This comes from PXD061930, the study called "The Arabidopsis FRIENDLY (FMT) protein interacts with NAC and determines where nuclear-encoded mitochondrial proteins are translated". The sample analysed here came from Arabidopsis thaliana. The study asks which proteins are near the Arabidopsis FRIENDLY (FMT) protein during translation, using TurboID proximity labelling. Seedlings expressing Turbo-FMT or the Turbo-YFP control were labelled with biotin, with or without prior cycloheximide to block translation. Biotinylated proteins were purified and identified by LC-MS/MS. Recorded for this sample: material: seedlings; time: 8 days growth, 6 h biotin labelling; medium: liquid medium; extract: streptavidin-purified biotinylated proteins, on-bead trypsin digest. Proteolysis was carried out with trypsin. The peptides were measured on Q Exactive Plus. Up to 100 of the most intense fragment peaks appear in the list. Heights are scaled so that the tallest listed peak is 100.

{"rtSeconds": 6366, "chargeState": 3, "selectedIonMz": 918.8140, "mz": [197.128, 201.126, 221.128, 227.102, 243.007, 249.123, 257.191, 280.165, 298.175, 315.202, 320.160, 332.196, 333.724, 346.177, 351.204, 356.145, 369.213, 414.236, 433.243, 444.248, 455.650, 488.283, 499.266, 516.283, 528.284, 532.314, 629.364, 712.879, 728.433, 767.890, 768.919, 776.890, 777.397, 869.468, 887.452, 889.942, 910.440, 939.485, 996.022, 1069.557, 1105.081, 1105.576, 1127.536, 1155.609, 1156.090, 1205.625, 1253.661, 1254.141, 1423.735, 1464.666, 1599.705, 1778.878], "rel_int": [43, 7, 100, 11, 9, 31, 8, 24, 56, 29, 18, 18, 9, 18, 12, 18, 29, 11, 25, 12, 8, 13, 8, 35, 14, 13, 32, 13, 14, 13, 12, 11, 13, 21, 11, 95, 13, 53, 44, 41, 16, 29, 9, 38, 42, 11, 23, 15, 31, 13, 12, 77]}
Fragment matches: 315.202 -> y3 +PAK | 444.248 -> y4 +E | 869.468 -> y8 | 1127.536 -> y10 +EE | 1423.735 -> y13 +PAK | 776.890 -> y14 2+ +E | 1778.878 -> y16 +PE | 889.942 -> y16 2+ | 939.485 -> y17 2+ +V | 996.022 -> y18 2+ +I | 1069.557 -> y19 2+ +F | 1105.081 -> y20 2+ +A | 1155.609 -> y21 2+ +T | 1253.661 -> y23 2+ +PV | 249.123 -> b2 +TF | 346.177 -> b3 +P | 1156.090 -> b21 2+ | 201.126 -> y2-NH3 | 298.175 -> y3-NH3 | 767.890 -> y14-H2O 2+ | 528.284 -> b5-H2O | 221.128 -> a2 | 197.128 -> internal PV | 227.102 -> internal PE | 320.160 -> internal TAF | 332.196 -> internal AFI | 356.145 -> internal PEE | 369.213 -> internal PVTA | 433.243 -> internal TAFI | 516.283 -> internal PVTAF | 629.364 -> internal PVTAFI | 777.397 -> y14 2+ M+1 | 1105.576 -> y20 2+ M+1
Assignment: TFPVTAFIVPEEPAKEEPAKEEPAK (0.99)
Theoretical neutral mass: 2753.4164 Da
Matched intensity: 82%
Backbone bonds with an ion: 14 of 24
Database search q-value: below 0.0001
Source protein: Uncharacterized protein (AXX17_At1g09210, A0A178W8C5)
Position in protein: 130-154
Observed mass: 2753.420 Da
Stretches of unproven order: T1-F2, P10-E11, P13-K15, P18-E21, P23-K25